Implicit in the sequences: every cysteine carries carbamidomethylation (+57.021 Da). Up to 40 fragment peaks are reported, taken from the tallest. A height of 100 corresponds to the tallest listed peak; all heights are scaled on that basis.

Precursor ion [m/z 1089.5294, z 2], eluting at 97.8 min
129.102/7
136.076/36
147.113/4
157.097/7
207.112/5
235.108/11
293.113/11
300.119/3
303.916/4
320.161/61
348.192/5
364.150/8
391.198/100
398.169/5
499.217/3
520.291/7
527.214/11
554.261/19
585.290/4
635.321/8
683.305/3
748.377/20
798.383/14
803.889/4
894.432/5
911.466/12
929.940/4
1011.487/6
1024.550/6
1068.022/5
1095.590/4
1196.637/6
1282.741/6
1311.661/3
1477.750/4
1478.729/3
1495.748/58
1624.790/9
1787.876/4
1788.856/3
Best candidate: (+43.01)-LYAYEPSDTALLYDNMKK
P(correct): 90%
Modified residues: carbamylation on the N-terminus
Error: +4.2 ppm
Explained intensity: 93%
Cleavages seen: 14 of 17
Stretches of unproven order: P6-S7, N15-K17
Labelled peaks:
129.102/7 a1+
136.076/36 immonium Y
147.113/4 y1+
157.097/7 b1+
207.112/5 int(YA-CO)
235.108/11 int(YA)
293.113/11 int(YE)
300.119/3 int(PSD)
303.916/4 ?
320.161/61 b2+
348.192/5 ?
364.150/8 int(AYE)
391.198/100 b3+
398.169/5 int(YAY)
499.217/3 ?
520.291/7 y4+
527.214/11 int(YAYE)
554.261/19 b4+
585.290/4 int(PSDTAL)
635.321/8 y5+
683.305/3 b5+
748.377/20 y13++
798.383/14 y6+
803.889/4 y14-H2O++
894.432/5 y15++
911.466/12 y7+
929.940/4 y16++
1011.487/6 y17++
1024.550/6 y8+
1068.022/5 ?
1095.590/4 y9+
1196.637/6 y10+
1282.741/6 ?
1311.661/3 y11+
1477.750/4 ?
1478.729/3 y13-NH3+
1495.748/58 y13+
1624.790/9 y14+
1787.876/4 ?
1788.856/3 ?

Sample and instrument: The sample analysed here came from Mus musculus. Experimental condition: genotype: wild type; health: healthy. Peptides were generated by digestion with trypsin. Measured on Q Exactive HF-X (HCD).